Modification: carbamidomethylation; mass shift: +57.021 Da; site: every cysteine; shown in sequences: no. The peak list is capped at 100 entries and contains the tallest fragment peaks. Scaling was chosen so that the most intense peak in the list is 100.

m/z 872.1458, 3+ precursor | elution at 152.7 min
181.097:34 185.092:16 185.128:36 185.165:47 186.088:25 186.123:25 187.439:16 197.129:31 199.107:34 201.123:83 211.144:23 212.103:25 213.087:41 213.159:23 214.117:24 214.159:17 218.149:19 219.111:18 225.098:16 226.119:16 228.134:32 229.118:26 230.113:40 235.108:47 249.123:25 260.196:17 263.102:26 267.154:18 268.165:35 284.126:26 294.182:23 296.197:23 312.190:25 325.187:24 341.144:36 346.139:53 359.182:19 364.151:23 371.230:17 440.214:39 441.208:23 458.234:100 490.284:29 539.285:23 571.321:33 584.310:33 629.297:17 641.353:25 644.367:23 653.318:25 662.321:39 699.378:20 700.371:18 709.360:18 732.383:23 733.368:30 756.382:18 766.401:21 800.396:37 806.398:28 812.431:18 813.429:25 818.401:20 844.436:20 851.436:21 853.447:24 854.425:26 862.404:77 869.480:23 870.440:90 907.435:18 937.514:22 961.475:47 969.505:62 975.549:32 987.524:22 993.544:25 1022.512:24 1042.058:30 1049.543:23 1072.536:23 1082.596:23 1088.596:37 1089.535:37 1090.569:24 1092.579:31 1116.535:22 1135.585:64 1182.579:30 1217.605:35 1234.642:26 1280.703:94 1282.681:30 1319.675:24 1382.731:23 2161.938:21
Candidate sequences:
* DIPDGAVVNLGIGLPTLVGNQLPADR - fairly high
Modifications: none | Elemental formula: C115H192N32O37 | Precursor mass error: +1.1 ppm | Explained intensity: 30% | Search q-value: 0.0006 | Organism: Cupriavidus metallidurans | Order not fixed by the main ion series: D1-I2, P3-L14, P15-T16, A24-R26
Assignments: 458.234 y4 | 1280.703 y12 | 870.440 y8 | 201.123 a2 | 969.505 y9 | 440.214 int. PDGAV | 341.144 int. PDGA | 268.165 int. GLP | 181.097 y3++ | 571.321 y5 | 228.134 int. GAV | 229.118 b2 | 284.126 int. PAD | 312.190 int. LPT | 813.429 y7 | 539.285 int. PDGAVV | 294.182 int. LPT-H2O | 1082.596 y10 | 441.208 y4-NH3 | 699.378 y6 | 371.230 int. TLVG

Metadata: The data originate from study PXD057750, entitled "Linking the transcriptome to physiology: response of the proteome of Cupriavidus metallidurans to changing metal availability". The analysed material came from Cupriavidus metallidurans CH34. Experimental condition: medium: Tris-buffered mineral salt medium with sodium gluconate. The protein sample was treated with trypsin for digestion. Acquired on Orbitrap Exploris 480 with HCD.